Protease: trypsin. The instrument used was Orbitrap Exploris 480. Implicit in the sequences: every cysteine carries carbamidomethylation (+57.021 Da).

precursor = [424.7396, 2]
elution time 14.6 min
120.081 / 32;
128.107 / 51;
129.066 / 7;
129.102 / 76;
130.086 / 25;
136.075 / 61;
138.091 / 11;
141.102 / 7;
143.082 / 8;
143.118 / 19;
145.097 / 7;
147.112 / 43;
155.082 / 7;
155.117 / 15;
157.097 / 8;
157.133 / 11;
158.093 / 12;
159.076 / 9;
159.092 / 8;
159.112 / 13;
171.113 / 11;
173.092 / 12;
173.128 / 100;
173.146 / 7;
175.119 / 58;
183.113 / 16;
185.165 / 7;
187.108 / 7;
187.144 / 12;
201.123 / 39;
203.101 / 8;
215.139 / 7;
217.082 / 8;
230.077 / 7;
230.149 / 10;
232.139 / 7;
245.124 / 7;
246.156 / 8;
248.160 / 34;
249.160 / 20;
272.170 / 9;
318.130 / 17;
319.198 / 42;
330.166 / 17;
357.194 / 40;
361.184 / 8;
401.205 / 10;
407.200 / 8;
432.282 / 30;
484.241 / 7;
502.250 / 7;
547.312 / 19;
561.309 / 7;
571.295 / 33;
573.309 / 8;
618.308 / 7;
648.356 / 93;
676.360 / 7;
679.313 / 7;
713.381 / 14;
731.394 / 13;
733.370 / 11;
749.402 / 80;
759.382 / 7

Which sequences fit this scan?
VTTDIATK
Chance of being right: 99%
Other contenders: -

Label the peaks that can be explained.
{"y1-18": 129.102, "y1-17": 130.086, "int(AT-28)": 145.097, "y1": 147.112, "int(AT-18)": 155.082, "int(AT)": 173.092, "a2": 173.128, "b2-18": 183.113, "b2": 201.123, "int(TT)": 203.101, "int(TD)": 217.082, "y2-18": 230.149, "y2": 248.160, "int(TTD)": 318.130, "y3": 319.198, "int(TDI)": 330.166, "int(TDIA)": 401.205, "y4": 432.282, "y5": 547.312, "y6": 648.356, "y7-18": 731.394, "y7": 749.402}

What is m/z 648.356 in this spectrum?
The annotation at m/z 648.356 is y6, which stands for the last 6 residues (TDIATK), charge 1+.

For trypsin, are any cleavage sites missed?
The peptide contains none.

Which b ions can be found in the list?
b2.

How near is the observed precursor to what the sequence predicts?
The mass error is -0.5 ppm, as the calculated m/z is 424.7398.